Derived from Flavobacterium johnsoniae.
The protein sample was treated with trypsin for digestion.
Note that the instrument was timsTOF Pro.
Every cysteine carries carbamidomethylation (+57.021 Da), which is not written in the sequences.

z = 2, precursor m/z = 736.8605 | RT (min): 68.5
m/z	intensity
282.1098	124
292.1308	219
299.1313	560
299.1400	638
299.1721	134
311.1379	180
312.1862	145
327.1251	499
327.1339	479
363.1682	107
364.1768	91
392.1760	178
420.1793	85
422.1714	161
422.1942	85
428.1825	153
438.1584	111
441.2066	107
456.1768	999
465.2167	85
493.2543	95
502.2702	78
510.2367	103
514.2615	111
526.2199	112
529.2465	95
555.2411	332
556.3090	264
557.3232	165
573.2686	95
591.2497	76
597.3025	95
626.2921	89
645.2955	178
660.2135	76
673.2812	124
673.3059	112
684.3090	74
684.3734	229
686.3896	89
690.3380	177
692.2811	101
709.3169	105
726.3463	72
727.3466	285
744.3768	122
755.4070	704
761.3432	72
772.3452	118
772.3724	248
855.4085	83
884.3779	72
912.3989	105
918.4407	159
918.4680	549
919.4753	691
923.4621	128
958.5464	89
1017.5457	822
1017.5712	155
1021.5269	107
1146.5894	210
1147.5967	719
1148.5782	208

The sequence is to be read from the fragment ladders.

With m/z 736.8605 and charge 2+, the precursor has a neutral mass of 1471.706 Da.

The y series goes from the C-terminus, and its starting value is water plus a proton (19.018):
y ion 556.3090: +537.2912 = an unread stretch
y ion 684.3734: +128.0644 = Q
y ion 755.4070: +71.0336 = A
y ion 918.4680: +163.0610 = Y
y ion 1017.5457: +99.0777 = V
y ion 1146.5894: +129.0437 = E
How far from the last y ion to MH+? 326.12 = perhaps Y + Y

b ladder, starting at 1.007 for a proton, read from the N-terminus:
b2 327.1339: +326.1266 = perhaps Y + Y
b3 456.1768: +129.0429 = E
b4 555.2411: +99.0643 = V

Reading, N- to C-terminus: [326.1266 Da]EVYAQ[537.2912 Da] (unresolved stretches are given as masses).

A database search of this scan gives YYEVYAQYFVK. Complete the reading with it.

The gap of 326.1266 is YY, calculated 326.127.
The gap of 537.2912 is YFVK, calculated 537.295.
Whole peptide: calculated 1471.702 Da, measured 1471.706.

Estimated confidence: 99%
Ions assigned: a(2) = 299.1400 | b(2) = 327.1339 | int(YAQ) = 363.1682 | a(3) = 428.1825 | b(3)-H2O = 438.1584 | b(3) = 456.1768 | int(AQYF) = 510.2367 | b(4) = 555.2411 | y(4) = 556.3090 | y(5) = 684.3734 | y(6) = 755.4070 | y(7) = 918.4680 | y(8) = 1017.5457 | y(9) = 1146.5894